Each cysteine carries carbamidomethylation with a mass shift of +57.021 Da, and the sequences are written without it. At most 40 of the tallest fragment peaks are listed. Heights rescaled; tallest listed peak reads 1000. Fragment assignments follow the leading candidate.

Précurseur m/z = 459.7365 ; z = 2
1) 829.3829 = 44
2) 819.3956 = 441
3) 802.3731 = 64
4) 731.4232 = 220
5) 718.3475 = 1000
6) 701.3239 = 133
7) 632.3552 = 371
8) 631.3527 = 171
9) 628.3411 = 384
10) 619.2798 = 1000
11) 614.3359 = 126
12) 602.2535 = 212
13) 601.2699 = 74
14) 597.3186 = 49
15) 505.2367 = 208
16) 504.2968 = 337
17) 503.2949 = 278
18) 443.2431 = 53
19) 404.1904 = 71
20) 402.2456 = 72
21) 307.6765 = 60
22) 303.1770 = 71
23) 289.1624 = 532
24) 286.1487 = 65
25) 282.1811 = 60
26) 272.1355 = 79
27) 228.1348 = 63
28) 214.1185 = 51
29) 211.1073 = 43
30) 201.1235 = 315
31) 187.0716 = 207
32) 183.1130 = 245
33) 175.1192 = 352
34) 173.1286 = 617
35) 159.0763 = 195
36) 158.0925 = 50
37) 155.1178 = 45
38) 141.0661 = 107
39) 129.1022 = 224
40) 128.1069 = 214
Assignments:
mz,ion
175.1192,y1
289.1624,y2
404.1904,y3
505.2367,y4
619.2798,y5
718.3475,y6
819.3956,y7
201.1235,b2
158.0925,y1-NH3
272.1355,y2-NH3
601.2699,y5-H2O
602.2535,y5-NH3
701.3239,y6-NH3
802.3731,y7-NH3
183.1130,b2-H2O
282.1811,b3-H2O
173.1286,a2
214.1185,int(VN)
Leading candidate: VTVNTDNR, very strong, 99%
Mods: none | Chemical formula: C36H63N13O15 | Monoisotopic mass: 917.4567 Da | Precursor error: +1.9 ppm | Explained intensity: 62% | Cleavages seen: 7 of 7 | Order not fixed by the main ion series: none

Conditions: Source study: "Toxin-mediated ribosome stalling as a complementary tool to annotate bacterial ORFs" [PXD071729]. Origin (species): Mycobacterium tuberculosis H37Rv. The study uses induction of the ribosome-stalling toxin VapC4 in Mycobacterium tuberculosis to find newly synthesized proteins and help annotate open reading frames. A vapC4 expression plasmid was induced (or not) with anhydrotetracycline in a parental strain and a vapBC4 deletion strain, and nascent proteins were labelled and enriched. The peptides come from proteins digested with trypsin. The measurements were made on Orbitrap Eclipse.